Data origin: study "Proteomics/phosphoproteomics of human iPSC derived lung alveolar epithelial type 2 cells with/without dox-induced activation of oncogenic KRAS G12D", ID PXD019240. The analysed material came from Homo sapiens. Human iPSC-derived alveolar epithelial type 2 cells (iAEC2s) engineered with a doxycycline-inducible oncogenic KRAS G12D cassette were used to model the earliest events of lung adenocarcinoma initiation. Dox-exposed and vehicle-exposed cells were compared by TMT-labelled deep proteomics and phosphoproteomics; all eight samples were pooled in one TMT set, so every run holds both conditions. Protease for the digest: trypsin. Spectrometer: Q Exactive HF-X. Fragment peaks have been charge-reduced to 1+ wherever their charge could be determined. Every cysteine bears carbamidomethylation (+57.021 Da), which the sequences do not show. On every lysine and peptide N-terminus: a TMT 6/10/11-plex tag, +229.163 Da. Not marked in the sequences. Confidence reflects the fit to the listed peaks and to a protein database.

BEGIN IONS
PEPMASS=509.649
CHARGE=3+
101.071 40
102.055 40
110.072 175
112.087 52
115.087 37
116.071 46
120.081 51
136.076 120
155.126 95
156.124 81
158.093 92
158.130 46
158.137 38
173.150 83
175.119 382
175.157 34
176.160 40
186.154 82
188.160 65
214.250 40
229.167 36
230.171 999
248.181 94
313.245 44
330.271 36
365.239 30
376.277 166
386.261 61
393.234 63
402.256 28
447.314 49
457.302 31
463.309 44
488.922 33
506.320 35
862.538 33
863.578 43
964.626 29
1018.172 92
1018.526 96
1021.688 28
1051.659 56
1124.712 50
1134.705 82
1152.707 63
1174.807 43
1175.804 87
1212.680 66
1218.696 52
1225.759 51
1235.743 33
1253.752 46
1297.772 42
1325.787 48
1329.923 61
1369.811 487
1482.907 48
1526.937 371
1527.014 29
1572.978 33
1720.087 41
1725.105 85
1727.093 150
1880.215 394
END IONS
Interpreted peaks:
imm(R-NH3) 112.087
imm(Y) 136.076
y1-NH3 158.093
y1 175.119
intact tag 230.171
a1 365.239
b1 393.234
b2 506.320
b3 863.578
b4 964.626
b5 1051.659
a6 1124.712
y8 1134.705
b6 1152.707
a7 1225.759
b7-H2O 1235.743
b7 1253.752
precursor 1526.937
Rank 1: YIKTSTTVR (confident)
Calculated mass: 1525.9234 Da
Bonds covered: 8 of 8
Observed mass: 1525.925 Da